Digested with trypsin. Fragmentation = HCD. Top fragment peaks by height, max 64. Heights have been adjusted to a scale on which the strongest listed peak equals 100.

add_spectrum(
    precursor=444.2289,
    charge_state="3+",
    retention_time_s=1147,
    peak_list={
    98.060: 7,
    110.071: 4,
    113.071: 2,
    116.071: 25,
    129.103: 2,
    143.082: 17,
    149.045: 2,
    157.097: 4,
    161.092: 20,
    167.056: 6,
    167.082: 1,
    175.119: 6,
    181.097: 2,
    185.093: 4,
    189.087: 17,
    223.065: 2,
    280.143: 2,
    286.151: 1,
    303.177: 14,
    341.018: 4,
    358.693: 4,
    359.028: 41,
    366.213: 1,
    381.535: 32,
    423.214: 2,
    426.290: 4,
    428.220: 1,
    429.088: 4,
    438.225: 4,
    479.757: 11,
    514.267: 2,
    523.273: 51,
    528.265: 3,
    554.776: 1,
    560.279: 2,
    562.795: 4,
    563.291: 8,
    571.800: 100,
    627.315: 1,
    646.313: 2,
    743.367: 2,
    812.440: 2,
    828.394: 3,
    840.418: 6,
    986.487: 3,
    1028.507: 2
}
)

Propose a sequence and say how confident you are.
STPSLERQEQR
Certainty: 99%

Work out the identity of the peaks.
y1 175.119; y2 303.177; y4 560.279; y5²⁺ 358.693; y6²⁺ 423.214; y7²⁺ 479.757; y8²⁺ 523.273; y9²⁺ 571.800; y9³⁺ 381.535; b2 189.087; b9 1028.507; y2-NH3 286.151; y6-NH3 828.394; y8-H2O²⁺ 514.267; y9-H2O²⁺ 562.795; y9-NH3²⁺ 563.291; a2 161.092; parent-H2O³⁺ 438.225; internal PS-CO 157.097; internal PS-H2O 167.082; internal PS 185.093